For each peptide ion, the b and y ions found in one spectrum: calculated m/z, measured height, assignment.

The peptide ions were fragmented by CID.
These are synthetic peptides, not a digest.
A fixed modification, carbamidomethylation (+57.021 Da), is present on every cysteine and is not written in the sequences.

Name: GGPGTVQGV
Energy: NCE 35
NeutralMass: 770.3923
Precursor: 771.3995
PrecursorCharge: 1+
productMz: [269.124,303.166,370.172,402.235,469.241,503.282,597.299,654.321,657.357]
y: [2.0,4.0,6.0,7.0,39.0,3.0,41.0,100.0,90.0]
ann: ["b4","y3","b5","y4","b6","y5","b7","b8","y7"]

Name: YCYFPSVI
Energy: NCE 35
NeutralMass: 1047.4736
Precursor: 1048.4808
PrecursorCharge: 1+
productMz: [324.101,415.255,487.165,562.324,634.233,725.387,731.286,818.318,917.386]
y: [3.0,45.0,11.0,13.0,20.0,7.0,4.0,5.0,100.0]
ann: ["b2","y4","b3","y5","b4","y6","b5","b6","b7"]

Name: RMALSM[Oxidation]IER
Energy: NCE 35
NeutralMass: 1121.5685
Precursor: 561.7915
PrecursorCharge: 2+
productMz: [175.119,288.149,304.162,353.672,359.186,382.702,410.214,417.246,418.221,472.270,474.736,483.741,651.313,706.337,764.397,819.422,835.434,948.464,966.475]
y: [52.0,5.0,8.0,1.0,11.0,3.0,3.0,5.0,3.0,3.0,8.0,7.0,2.0,24.0,12.0,50.0,2.0,100.0,30.0]
ann: ["y1","b2","y2","b6²⁺","b3","y6²⁺","b7²⁺","y3","y7²⁺","b4","b8²⁺","y8²⁺","y5","b6","y6","b7","y7","b8","y8"]

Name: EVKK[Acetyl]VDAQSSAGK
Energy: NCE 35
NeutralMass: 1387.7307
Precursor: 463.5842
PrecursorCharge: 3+
productMz: [147.113,204.134,225.121,229.118,275.171,289.151,324.669,357.213,362.203,371.211,382.183,406.729,431.717,449.235,514.275,557.791,577.294,580.817,621.820,630.351,648.331,763.358]
y: [1.0,6.0,3.0,2.0,6.0,16.0,21.0,4.0,81.0,2.0,33.0,31.0,24.0,100.0,1.0,1.0,44.0,36.0,1.0,3.0,27.0,23.0]
ann: ["y1","y2","y5²⁺","b2","y3","y6²⁺","y7²⁺","b3","y4","b6²⁺","y8²⁺","b7²⁺","y9²⁺","y5","b9²⁺","b10²⁺","y6","y11²⁺","b12²⁺","y12²⁺","y7","y8"]

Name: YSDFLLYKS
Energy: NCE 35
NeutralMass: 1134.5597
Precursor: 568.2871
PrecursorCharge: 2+
productMz: [234.145,251.103,366.130,397.208,486.755,510.292,513.198,515.766,623.376,626.282,739.366,770.445,885.472,902.429,972.504,1030.524]
y: [21.2,19.2,11.5,36.5,3.8,38.5,11.5,42.3,23.1,51.9,69.2,19.2,61.5,100.0,17.3,13.5]
ann: ["y2","b2","b3","y3","y8²⁺","y4","b4","b8²⁺","y5","b5","b6","y6","y7","b7","y8","b8"]

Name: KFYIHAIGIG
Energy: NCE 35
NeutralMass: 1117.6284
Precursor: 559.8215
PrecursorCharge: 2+
productMz: [189.123,246.145,276.171,284.166,345.192,359.229,380.711,422.240,430.266,437.253,439.234,465.763,495.774,522.305,552.318,567.325,680.409,689.377,760.414,843.472,873.498,930.520,990.541]
y: [2.0,2.0,3.0,2.0,3.0,4.0,7.0,1.0,4.0,8.0,3.0,38.0,1.0,100.0,3.0,8.0,4.0,11.0,11.0,7.0,16.0,10.0,14.0]
ann: ["y2","y3","b2","y6²⁺","b5²⁺","y4","b6²⁺","y8²⁺","y5","b7²⁺","b3","b8²⁺","y9²⁺","b9²⁺","b4","y6","y7","b5","b6","y8","b7","b8","y9"]

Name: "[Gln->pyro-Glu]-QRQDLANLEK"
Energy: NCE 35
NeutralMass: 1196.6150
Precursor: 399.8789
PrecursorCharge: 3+
productMz: [147.113,198.603,252.145,256.117,268.140,276.155,287.663,312.659,344.205,348.177,389.239,405.199,461.741,465.748,503.282,511.226,526.262,574.320,624.310,687.404,695.347,809.390]
y: [12.0,5.0,8.0,100.0,4.0,7.0,7.0,37.0,2.0,41.0,16.0,14.0,37.0,3.0,56.0,35.0,37.0,41.0,20.0,23.0,5.0,4.0]
ann: ["y1","b3²⁺","y4²⁺","b4²⁺","b2","y2","y5²⁺","b5²⁺","y6²⁺","b6²⁺","y3","b7²⁺","b8²⁺","y8²⁺","y4","b4","b9²⁺","y5","b5","y6","b6","b7"]

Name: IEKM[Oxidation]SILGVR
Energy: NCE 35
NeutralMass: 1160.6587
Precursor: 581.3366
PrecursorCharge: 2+
productMz: [175.119,243.134,274.187,331.209,371.229,416.236,444.293,460.273,494.281,518.264,524.795,557.377,605.296,644.409,718.380,791.444,831.464,888.486,919.539,987.554]
y: [4.0,5.0,2.0,15.0,5.0,2.0,18.0,100.0,1.0,9.0,25.0,9.0,2.0,28.0,6.0,42.0,7.0,1.0,19.0,8.0]
ann: ["y1","b2","y2","y3","b3","b7²⁺","y4","y8²⁺","b9²⁺","b4","y9²⁺","y5","b5","y6","b6","y7","b7","b8","y8","b9"]

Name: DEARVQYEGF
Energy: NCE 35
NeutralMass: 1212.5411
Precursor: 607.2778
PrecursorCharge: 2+
productMz: [223.108,245.077,316.114,350.175,352.150,431.706,472.215,496.228,515.214,524.738,549.764,571.283,643.272,699.342,742.341,862.405,898.442,969.479,991.448,1048.469]
y: [28.0,6.0,3.0,6.0,11.0,4.0,17.0,19.0,69.0,51.0,2.0,22.0,12.0,100.0,11.0,45.0,5.0,9.0,73.0,22.0]
ann: ["y2","b2","b3","b6²⁺","y3","b7²⁺","b4","b8²⁺","y4","b9²⁺","y9²⁺","b5","y5","b6","y6","b7","y7","y8","b8","b9"]

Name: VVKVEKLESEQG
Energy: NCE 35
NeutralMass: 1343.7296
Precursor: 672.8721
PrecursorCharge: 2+
productMz: [199.144,204.098,327.239,333.140,342.226,395.701,398.768,420.173,426.307,460.222,463.289,506.806,509.756,549.215,555.350,571.327,573.804,623.338,635.356,662.299,683.445,790.394,796.529,919.437,925.572,1012.604,1018.505,1141.646,1146.600]
y: [2.0,5.0,7.0,3.0,2.0,1.0,4.0,8.0,21.0,2.0,3.0,3.0,6.0,9.0,18.0,7.0,100.0,16.0,40.0,5.0,5.0,14.0,15.0,31.0,32.0,6.0,38.0,18.0,12.0]
ann: ["b2","y2","b3","y3","b6²⁺","y7²⁺","b7²⁺","y4","b4","y8²⁺","b8²⁺","b9²⁺","y9²⁺","y5","b5","b10²⁺","y10²⁺","y11²⁺","b11²⁺","y6","b6","y7","b7","y8","b8","b9","y9","b10","y10"]